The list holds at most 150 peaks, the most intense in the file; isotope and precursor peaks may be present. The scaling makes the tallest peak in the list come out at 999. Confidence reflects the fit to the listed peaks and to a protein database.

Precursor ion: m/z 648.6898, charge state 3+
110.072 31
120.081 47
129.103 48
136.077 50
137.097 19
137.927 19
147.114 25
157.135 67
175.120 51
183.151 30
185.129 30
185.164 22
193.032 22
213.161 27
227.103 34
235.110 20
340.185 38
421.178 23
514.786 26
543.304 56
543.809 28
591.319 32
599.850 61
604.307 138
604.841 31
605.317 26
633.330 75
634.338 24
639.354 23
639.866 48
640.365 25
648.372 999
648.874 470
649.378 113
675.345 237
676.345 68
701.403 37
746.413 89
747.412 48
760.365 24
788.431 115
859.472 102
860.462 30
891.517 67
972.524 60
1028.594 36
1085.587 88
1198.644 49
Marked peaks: 136.077 imm. Y, 157.135 int LA-CO, 175.120 y1, 185.129 int LA, 185.164 a2, 213.161 b2, 227.103 int PE, 591.319 y11-NH3++, 604.307 y5, 633.330 b5, 634.338 b5 isotope, 675.345 y6, 676.345 y6 isotope, 746.413 b6, 747.412 b6 isotope, 788.431 y7, 859.472 y8, 972.524 precursor++, 1085.587 b9, 1198.644 y11
Peptide matches:
1. LVQEYIPELAIANSVER, 0.99
Formula: C87H142N22O28
Mass error: +5.7 ppm
Matched intensity: 37%
Backbone bonds with an ion: 8 of 16
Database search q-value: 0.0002
Precursor neutral mass: 1943.048 Da
Residues the ladder does not order: L1-V2, Q3-Y5, P7-L9, N13-E16

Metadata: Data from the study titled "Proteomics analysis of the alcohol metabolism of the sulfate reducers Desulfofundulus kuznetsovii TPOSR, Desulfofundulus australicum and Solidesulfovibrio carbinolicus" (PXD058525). Sample details: material: cells; genotype: wild type; treatment: electron donor: methanol; dose: 20 mM; medium: sulfate basal medium with cobalt and vitamin B12; time: mid-exponential phase. Digestion protease: trypsin. Spectra were acquired by HCD fragmentation; the instrument was Orbitrap Exploris 480.